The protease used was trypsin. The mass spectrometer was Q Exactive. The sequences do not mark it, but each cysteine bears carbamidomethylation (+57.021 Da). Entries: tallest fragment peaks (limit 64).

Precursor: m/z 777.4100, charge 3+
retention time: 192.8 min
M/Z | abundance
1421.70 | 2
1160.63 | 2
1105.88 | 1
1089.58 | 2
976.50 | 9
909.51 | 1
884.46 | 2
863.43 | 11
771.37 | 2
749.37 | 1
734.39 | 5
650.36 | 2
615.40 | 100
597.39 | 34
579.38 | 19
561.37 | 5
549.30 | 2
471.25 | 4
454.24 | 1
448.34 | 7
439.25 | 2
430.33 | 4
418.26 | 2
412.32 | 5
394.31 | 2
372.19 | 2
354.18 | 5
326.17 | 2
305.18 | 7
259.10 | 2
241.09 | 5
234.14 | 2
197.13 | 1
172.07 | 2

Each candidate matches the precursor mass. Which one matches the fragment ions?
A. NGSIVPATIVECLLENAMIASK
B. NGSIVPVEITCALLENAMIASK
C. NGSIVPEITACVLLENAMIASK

B, which is NGSIVPVEITCALLENAMIASK. Counting the matched b and y ions gives 12 for A, 15 for B and 12 for C.

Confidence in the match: almost certain, 99%
Annotation: y8 (863.43), y9 (976.50), y3 (305.18), b4-H2O (354.18), b3-H2O (241.09), y7 (734.39), b5 (471.25), b4 (372.19), internal PVE (326.17), y10 (1089.58), y13 (1421.70), y5 (549.30), y2 (234.14), y4 (418.26), b2 (172.07), y11 (1160.63), internal PVEI (439.25), b3 (259.10), b9 (909.51), b5-NH3 (454.24)